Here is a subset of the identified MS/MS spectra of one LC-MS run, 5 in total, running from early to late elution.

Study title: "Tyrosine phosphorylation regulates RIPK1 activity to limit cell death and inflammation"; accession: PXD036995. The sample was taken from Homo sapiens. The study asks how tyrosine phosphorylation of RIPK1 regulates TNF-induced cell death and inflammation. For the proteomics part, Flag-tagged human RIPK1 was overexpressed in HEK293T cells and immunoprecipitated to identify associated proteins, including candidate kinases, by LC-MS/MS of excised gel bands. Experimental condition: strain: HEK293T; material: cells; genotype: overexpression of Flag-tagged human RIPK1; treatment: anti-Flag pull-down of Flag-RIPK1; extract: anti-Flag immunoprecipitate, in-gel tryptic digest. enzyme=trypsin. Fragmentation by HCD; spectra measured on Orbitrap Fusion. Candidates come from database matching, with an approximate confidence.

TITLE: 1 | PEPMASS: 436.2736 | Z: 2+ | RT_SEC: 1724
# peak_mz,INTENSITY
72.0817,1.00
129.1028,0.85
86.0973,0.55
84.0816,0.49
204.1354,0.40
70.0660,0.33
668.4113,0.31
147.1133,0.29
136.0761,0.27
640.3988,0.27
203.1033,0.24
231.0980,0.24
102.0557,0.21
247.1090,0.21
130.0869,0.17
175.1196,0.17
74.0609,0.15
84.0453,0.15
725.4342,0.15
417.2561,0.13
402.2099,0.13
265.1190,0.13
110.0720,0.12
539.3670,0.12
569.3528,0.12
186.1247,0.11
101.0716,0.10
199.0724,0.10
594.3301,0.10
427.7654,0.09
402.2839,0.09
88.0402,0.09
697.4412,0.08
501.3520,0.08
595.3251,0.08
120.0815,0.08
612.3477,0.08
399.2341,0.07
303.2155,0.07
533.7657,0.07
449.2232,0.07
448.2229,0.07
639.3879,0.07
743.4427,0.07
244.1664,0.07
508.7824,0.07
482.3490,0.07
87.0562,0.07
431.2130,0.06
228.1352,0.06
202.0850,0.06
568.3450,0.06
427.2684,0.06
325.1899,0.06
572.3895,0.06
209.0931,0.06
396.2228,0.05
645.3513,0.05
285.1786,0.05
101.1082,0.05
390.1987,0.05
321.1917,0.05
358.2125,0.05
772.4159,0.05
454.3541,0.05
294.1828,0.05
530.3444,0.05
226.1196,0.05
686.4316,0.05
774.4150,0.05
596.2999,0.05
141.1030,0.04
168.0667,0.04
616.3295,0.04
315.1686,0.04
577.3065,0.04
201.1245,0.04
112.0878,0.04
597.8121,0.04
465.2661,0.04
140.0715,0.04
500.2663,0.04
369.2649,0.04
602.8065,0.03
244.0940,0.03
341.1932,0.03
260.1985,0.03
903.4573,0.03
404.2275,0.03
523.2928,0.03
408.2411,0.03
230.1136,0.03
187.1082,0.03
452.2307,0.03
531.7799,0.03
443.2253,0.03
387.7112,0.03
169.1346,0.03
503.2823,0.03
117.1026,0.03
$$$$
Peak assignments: [(147.11, "y1"), (204.14, "y2"), (390.20, "y4"), (503.28, "y5"), (369.26, "b3"), (482.35, "b4"), (539.37, "b5"), (668.41, "b6"), (725.43, "b7"), (129.10, "y1-H2O"), (130.09, "y1-NH3"), (186.12, "y2-H2O"), (187.11, "y2-NH3"), (315.17, "y3-H2O"), (454.35, "a4"), (697.44, "a7"), (427.27, "parent-H2O 2+"), (427.77, "parent-NH3 2+"), (244.09, "GEG internal"), (72.08, "imm V"), (84.05, "imm E-H2O"), (84.08, "imm K-NH3"), (86.10, "imm L/I"), (101.11, "imm K"), (102.06, "imm E"), (112.09, "imm R-NH3")]
Possible sequences:
1. RVILGEGK	0.98
Mass error: +4.5 ppm; Observed mass: 870.533 Da
Probable co-eluting peptide: EYSNENAVVKR/3 at m/z 436.89, with y1 175.12, y2 303.22, y3 402.28, y4 501.35, y5 572.39, y6 686.43

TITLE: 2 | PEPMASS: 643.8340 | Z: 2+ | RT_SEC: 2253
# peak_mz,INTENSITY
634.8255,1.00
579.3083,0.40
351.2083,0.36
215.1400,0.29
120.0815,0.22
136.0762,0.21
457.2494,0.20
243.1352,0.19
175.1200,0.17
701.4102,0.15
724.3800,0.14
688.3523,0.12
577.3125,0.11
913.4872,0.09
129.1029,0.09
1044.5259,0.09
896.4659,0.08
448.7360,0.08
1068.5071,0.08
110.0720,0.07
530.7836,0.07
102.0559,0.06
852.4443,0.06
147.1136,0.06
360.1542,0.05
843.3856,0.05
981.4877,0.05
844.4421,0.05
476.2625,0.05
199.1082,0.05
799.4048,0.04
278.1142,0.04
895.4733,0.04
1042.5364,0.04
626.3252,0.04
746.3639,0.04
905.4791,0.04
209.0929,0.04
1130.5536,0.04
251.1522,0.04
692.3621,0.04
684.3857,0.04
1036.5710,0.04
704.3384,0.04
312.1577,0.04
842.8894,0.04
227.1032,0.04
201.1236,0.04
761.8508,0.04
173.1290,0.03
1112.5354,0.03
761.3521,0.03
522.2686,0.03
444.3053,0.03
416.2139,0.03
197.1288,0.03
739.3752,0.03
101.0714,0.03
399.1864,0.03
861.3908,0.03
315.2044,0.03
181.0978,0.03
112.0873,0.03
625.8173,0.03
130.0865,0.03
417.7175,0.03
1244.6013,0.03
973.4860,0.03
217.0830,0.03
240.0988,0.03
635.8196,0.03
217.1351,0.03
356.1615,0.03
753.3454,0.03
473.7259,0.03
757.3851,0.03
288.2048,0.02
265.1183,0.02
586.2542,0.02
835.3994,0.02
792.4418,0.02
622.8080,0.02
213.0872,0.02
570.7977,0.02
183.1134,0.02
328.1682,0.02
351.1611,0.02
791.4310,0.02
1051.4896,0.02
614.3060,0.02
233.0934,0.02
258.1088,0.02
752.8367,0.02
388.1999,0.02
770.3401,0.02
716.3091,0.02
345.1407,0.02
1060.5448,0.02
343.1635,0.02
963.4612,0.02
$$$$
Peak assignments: [(175.12, "y1"), (444.31, "y3"), (701.41, "y6"), (351.21, "y6 2+"), (913.49, "y8"), (457.25, "y8 2+"), (530.78, "y9 2+"), (579.31, "y10 2+"), (227.10, "b2"), (586.25, "b5"), (1112.54, "b10"), (684.39, "y6-NH3"), (799.40, "y7-NH3"), (895.47, "y8-H2O"), (896.47, "y8-NH3"), (448.74, "y8-NH3 2+"), (1042.54, "y9-H2O"), (522.27, "y9-NH3 2+"), (570.80, "y10-NH3 2+"), (209.09, "b2-H2O"), (356.16, "b3-H2O"), (102.06, "a1"), (199.11, "a2"), (634.83, "parent-H2O 2+"), (213.09, "PD internal"), (215.14, "EL-CO internal"), (240.10, "GAE-H2O internal"), (243.14, "EL internal"), (258.11, "GAE internal"), (360.15, "FPD internal"), (112.09, "imm R-NH3"), (120.08, "imm F")]
Possible sequences:
1. EPFPDGAELRR	0.98
Mass error: +9.3 ppm; Observed mass: 1285.653 Da

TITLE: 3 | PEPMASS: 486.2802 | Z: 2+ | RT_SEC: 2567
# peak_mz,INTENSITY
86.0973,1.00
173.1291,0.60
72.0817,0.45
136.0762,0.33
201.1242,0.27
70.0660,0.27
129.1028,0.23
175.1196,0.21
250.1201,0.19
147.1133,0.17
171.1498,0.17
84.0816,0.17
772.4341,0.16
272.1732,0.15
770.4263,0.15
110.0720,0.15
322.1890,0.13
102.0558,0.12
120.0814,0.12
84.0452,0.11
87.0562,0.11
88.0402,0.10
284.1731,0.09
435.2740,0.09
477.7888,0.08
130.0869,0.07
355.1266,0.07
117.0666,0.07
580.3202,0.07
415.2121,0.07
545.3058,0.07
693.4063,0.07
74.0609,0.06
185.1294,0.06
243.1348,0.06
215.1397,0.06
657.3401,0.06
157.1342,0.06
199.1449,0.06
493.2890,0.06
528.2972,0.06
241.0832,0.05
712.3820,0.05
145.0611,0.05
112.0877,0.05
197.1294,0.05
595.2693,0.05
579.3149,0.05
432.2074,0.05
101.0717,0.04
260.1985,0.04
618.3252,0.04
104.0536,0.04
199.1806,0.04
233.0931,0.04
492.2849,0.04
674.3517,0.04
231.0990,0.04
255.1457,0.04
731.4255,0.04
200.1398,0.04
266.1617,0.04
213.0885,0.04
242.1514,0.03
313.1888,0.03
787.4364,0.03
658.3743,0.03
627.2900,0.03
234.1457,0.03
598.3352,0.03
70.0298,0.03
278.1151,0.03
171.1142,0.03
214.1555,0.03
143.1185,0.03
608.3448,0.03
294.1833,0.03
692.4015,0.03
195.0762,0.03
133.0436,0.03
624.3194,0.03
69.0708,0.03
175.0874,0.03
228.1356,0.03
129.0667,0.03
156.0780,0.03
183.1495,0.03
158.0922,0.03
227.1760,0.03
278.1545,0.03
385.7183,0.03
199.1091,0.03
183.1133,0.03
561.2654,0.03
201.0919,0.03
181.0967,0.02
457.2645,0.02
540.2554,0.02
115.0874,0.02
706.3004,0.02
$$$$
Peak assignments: [(147.11, "y1"), (284.17, "y2"), (415.21, "y3"), (528.30, "y4"), (657.34, "y5"), (770.43, "y6"), (385.72, "y6 2+"), (201.12, "b2"), (129.10, "y1-H2O"), (130.09, "y1-NH3"), (266.16, "y2-H2O"), (183.11, "b2-H2O"), (173.13, "a2"), (84.05, "imm E-H2O"), (84.08, "imm K-NH3"), (86.10, "imm L/I"), (102.06, "imm E"), (104.05, "imm M"), (110.07, "imm H")]
Possible sequences:
1. SILEIMHK as its M+1 isotope	0.90
2. LALLQEER	0.05
Observed mass: 970.546 Da (M+1 peak)

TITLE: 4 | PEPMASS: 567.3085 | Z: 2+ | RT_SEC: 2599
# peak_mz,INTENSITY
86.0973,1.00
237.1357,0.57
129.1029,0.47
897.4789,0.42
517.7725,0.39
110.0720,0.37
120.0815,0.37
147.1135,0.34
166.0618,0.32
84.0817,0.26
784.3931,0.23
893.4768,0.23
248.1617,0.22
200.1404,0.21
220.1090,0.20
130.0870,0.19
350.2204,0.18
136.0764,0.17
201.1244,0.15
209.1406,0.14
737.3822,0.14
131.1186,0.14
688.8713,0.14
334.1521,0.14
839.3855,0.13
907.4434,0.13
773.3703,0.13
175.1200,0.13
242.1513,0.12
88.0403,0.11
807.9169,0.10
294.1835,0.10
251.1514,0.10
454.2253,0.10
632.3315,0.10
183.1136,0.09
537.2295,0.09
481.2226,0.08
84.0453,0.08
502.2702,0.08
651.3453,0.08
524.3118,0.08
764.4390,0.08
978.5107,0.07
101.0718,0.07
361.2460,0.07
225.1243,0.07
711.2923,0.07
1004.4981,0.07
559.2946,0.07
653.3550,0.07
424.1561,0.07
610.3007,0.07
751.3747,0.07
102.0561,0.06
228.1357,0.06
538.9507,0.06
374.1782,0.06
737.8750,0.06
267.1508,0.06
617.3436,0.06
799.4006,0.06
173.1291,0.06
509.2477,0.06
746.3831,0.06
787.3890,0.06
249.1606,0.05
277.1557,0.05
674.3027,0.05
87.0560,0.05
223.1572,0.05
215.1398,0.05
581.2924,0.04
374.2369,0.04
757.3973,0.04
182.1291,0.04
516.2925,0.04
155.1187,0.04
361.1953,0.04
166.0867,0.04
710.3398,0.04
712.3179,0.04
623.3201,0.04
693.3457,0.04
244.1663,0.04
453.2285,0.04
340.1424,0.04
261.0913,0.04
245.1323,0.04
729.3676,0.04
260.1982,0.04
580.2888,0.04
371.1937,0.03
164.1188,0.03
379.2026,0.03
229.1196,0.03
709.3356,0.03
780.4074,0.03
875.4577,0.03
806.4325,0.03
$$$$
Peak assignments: [(147.11, "y1"), (248.16, "y2"), (361.25, "y3"), (524.31, "y4"), (653.36, "y5"), (784.39, "y6"), (897.48, "y7"), (517.77, "y8 2+"), (237.14, "b2"), (350.22, "b3"), (610.30, "b5"), (773.37, "b6"), (129.10, "y1-H2O"), (130.09, "y1-NH3"), (209.14, "a2"), (215.14, "IT internal"), (223.16, "HL-CO internal"), (245.13, "LM internal"), (249.16, "YI-CO internal"), (251.15, "HL internal"), (261.09, "ME internal"), (277.16, "YI internal"), (374.18, "LME internal"), (424.16, "MEY internal"), (84.05, "imm E-H2O"), (84.08, "imm K-NH3"), (86.10, "imm L/I"), (102.06, "imm E"), (110.07, "imm H"), (136.08, "imm Y")]
Possible sequences:
1. VHLMEYITK	0.99
Mass error: +6.5 ppm; Observed mass: 1132.602 Da

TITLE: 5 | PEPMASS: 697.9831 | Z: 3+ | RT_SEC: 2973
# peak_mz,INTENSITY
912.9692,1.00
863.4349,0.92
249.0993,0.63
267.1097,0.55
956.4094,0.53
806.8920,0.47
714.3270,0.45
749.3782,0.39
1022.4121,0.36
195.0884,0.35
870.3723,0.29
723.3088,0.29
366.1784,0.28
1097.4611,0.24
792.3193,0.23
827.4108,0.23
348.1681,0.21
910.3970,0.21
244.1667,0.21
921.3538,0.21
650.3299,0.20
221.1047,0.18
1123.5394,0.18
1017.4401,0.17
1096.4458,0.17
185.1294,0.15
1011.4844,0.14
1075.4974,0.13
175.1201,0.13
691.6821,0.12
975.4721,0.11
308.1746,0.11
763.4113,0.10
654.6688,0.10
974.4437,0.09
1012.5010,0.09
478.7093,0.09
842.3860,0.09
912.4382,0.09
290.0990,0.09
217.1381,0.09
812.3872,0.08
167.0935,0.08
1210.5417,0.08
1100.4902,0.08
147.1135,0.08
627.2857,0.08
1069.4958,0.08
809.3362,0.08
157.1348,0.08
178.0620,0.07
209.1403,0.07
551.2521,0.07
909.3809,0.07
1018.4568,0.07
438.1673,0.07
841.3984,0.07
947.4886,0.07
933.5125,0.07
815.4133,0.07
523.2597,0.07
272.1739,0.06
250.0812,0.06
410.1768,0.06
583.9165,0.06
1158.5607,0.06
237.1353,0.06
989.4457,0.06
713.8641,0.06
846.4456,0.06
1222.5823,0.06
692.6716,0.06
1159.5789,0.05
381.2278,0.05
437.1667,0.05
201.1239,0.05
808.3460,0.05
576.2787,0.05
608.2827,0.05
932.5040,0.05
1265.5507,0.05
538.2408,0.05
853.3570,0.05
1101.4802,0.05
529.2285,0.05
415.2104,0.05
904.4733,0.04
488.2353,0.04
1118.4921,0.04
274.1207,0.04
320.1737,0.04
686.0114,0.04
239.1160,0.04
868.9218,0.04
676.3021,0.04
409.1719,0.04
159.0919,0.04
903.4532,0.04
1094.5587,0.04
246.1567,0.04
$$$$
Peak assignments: [(147.11, "y1"), (244.17, "y2"), (381.23, "y3"), (714.33, "y6"), (827.41, "y7"), (974.44, "y8"), (1075.50, "y9"), (1222.58, "y10"), (195.09, "b2"), (308.17, "b3"), (608.28, "b6"), (723.31, "b7"), (870.37, "b8"), (1017.44, "b9"), (1118.49, "b10"), (1265.55, "b11"), (650.33, "y6-CH4SO"), (763.41, "y7-CH4SO"), (1158.56, "y10-CH4SO"), (853.36, "b8-NH3"), (1100.49, "b10-H2O"), (1101.48, "b10-NH3"), (167.09, "a2"), (842.39, "a8"), (989.45, "a9")]
Possible sequences:
1. GHLGDQDFFTM[Oxidation]IGM[Oxidation]EHPK	0.99
Mass error: +4.0 ppm; Observed mass: 2090.927 Da